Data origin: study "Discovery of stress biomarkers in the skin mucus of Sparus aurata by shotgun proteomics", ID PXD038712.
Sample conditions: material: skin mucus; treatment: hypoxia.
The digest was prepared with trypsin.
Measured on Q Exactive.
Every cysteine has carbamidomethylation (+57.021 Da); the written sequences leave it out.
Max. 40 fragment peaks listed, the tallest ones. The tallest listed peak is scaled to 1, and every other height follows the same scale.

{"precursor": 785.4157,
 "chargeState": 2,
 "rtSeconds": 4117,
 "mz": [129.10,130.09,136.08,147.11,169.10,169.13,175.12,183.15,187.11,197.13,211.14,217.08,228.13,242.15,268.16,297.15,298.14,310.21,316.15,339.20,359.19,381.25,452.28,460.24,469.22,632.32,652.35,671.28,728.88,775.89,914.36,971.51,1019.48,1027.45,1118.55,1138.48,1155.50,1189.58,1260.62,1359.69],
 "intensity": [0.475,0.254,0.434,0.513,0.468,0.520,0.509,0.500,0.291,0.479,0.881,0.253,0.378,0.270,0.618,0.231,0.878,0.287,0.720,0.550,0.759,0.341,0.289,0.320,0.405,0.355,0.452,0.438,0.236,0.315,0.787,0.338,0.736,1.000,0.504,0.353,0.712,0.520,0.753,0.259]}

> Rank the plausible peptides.
LPVAAVCQVTATPDK
Posterior probability: 0.99

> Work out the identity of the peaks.
y1-H2O (129.10), y1-NH3 (130.09), y1 (147.11), a2 (183.15), b2 (211.14), int(VAA) (242.15), int(PVA) (268.16), b3 (310.21), int(PVAA) (339.20), y3 (359.19), b4 (381.25), b5 (452.28), y4 (460.24), y6 (632.32), y14²⁺ (728.88), y9 (1019.48), y10 (1118.55), y11 (1189.58), y12 (1260.62), y13 (1359.69)
Probable second peptide in the scan: VSEVQLQDSDYMR, 2+, precursor 785.36. Ions: y1 (175.12), b2 (187.11), b3 (316.15), y3 (469.22), y5 (671.28), y7 (914.36), y8 (1027.45), y9 (1155.50)